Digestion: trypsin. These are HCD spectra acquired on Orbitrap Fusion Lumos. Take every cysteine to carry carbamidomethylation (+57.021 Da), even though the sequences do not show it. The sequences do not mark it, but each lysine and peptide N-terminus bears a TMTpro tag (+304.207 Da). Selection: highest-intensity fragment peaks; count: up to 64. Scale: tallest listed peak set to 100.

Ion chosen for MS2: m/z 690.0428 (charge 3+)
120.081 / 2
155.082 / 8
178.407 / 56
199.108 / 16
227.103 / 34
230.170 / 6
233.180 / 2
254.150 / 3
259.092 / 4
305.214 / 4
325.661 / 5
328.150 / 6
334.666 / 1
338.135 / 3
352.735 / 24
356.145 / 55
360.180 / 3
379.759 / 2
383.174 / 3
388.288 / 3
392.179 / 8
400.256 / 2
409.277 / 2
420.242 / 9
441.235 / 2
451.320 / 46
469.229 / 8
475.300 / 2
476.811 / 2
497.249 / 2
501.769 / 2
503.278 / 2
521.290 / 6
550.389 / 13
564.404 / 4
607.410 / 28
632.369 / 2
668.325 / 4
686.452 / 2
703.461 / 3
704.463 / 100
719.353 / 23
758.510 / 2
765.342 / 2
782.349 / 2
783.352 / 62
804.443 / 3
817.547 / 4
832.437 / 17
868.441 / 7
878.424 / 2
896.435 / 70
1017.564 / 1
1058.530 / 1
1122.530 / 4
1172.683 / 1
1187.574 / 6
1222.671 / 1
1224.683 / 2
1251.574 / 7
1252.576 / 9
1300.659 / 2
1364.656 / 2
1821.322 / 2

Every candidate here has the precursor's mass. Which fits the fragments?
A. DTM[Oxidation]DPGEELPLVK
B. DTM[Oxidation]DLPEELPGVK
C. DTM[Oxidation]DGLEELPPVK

Best fit: B
Series b and y, matched ions: 6 for A, 16 for B and 6 for C.

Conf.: secure, 99%
Matched peaks:
155.082,int PG
199.108,int PE-CO
227.103,int PE
254.150,int PGV
259.092,int EE
305.214,tag ion
338.135,int PEE-H2O
352.735,y4^2+
356.145,int PEE
409.277,y5^2+
420.242,b1
451.320,y1
469.229,int LPEE
503.278,b2-H2O
521.290,b2
550.389,y2
607.410,y3
668.325,b3
686.452,y4-H2O
704.463,y4
719.353,b4-CH4SO
765.342,b4-H2O
783.352,b4
817.547,y5
832.437,b5-CH4SO
868.441,a5
878.424,b5-H2O
896.435,b5
1058.530,b7-CH4SO
1122.530,b7
1172.683,y8
1187.574,b8-CH4SO
1251.574,b8
1252.576,b8 isotope
1300.659,b9-CH4SO
1364.656,b9